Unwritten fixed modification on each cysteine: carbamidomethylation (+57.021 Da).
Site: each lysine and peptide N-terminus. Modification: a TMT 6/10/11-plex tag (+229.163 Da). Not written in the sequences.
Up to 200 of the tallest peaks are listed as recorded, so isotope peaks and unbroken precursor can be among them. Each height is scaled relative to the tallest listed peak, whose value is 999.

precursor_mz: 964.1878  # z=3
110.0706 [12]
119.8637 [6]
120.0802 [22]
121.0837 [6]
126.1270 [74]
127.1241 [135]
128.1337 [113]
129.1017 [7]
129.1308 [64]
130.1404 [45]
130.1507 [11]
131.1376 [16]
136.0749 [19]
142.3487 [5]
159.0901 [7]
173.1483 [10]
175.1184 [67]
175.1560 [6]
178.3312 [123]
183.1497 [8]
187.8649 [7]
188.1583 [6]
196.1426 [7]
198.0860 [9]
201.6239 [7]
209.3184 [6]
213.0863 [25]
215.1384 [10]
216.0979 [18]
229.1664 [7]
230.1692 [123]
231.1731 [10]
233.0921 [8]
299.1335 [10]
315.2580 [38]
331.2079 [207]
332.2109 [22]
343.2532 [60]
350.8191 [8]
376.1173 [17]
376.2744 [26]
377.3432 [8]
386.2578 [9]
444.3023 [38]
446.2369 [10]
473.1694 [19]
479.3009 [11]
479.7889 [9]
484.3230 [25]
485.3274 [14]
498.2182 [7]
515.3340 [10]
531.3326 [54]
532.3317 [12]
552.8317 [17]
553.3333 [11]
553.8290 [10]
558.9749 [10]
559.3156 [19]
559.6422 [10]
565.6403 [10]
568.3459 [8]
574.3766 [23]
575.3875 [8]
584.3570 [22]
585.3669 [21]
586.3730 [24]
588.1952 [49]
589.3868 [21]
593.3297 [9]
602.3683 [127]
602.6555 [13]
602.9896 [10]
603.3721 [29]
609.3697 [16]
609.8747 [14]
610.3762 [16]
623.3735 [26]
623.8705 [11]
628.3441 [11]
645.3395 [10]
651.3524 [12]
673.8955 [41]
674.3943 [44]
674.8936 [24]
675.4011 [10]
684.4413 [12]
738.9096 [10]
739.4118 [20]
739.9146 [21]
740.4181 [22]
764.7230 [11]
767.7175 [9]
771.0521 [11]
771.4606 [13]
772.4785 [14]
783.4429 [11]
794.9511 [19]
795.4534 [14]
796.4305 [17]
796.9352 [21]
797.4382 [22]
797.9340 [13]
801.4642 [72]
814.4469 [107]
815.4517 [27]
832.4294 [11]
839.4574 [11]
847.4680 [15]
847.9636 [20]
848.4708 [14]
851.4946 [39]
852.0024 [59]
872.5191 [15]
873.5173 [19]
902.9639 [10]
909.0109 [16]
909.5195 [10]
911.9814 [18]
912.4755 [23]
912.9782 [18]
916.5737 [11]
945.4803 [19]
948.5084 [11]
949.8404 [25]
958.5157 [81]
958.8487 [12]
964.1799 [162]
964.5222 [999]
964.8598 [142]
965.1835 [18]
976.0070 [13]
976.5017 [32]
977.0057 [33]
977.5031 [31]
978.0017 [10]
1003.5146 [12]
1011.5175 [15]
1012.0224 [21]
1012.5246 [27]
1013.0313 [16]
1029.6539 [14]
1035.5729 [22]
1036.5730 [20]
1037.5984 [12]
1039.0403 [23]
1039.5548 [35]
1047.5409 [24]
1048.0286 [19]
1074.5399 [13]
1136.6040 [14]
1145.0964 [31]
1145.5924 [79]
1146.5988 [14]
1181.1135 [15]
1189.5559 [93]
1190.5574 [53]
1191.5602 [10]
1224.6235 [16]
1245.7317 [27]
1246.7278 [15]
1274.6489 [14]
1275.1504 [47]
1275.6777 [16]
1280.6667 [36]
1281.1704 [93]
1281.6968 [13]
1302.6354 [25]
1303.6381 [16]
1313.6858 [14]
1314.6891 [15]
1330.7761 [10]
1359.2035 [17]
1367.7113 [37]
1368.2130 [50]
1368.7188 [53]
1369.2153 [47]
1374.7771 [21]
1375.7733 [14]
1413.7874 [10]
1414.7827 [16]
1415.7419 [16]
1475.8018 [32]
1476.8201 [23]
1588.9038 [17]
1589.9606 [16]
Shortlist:
1) ITSAPDMEDILTESEIKLDGVR 99%
Molecular formula: C119[13C]8H214N28[15N]2O43S; Calculated mass: 2889.5411 Da; Precursor error: +0.2 ppm; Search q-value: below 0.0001; Protein match: Translin-associated protein X (TSNAX, Q99598); Protein positions: 77-98; Measured neutral mass: 2889.542 Da; Order taken from the database: P5-D6, S14-E15, G20-V21
Ion assignments:
126.1270	reporter
127.1241	reporter
128.1337	reporter
129.1308	reporter
130.1404	reporter
131.1376	reporter
175.1184	y_1
213.0863	internal PD
215.1384	internal LT
230.1692	cleaved tag
231.1731	cleaved tag 13C
315.2580	a_1
331.2079	y_3
332.2109	y_3 13C
343.2532	b_1
376.1173	internal DME
444.3023	b_2
446.2369	y_4
473.1694	internal PDME
515.3340	y_7^2
531.3326	b_3
532.3317	b_3 13C
559.3156	y_5
574.3766	a_4
584.3570	b_4-H2O
586.3730	internal KLD
588.1952	internal PDMED
602.3683	b_4
603.3721	b_4 13C
623.3735	y_9^2
623.8705	y_9^2 13C
794.9511	y_12^2
795.4534	y_12^2 13C
796.4305	b_6-H2O
814.4469	b_6
815.4517	b_6 13C
851.4946	y_13^2
852.0024	y_13^2 13C
909.0109	y_14^2
909.5195	y_14^2 13C
916.5737	y_6
945.4803	b_7
958.5157	p-NH3^3
958.8487	p-NH3^3 13C
964.1799	p^3
1029.6539	y_7
1039.0403	y_16^2
1074.5399	b_8
1145.0964	y_18^2
1145.5924	y_18^2 13C
1189.5559	b_9
1190.5574	b_9 13C
1191.5602	b_9 13C2
1245.7317	y_9
1246.7278	y_9 13C
1274.6489	y_21^2
1280.6667	b_19^2
1281.1704	b_19^2 13C
1302.6354	b_10
1303.6381	b_10 13C
1374.7771	y_10
1375.7733	y_10 13C
1415.7419	b_11
1475.8018	y_11
1588.9038	y_12
Another precursor seems to contribute: GKNQAFIEMNTEEAANTMVNYYTSVTPVLR, 4+, precursor 963.24. Ions: y_4 484.3230, y_5 585.3669, y_6 684.4413, y_8 872.5191, y_9 1035.5729

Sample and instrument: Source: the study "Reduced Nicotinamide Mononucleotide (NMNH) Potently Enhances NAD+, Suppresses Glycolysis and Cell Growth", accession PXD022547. Biological source: Homo sapiens. Recorded for this sample: material: cultured cells. Proteins were proteolysed with trypsin. Acquisition details: instrument Orbitrap Fusion Lumos, fragmentation HCD.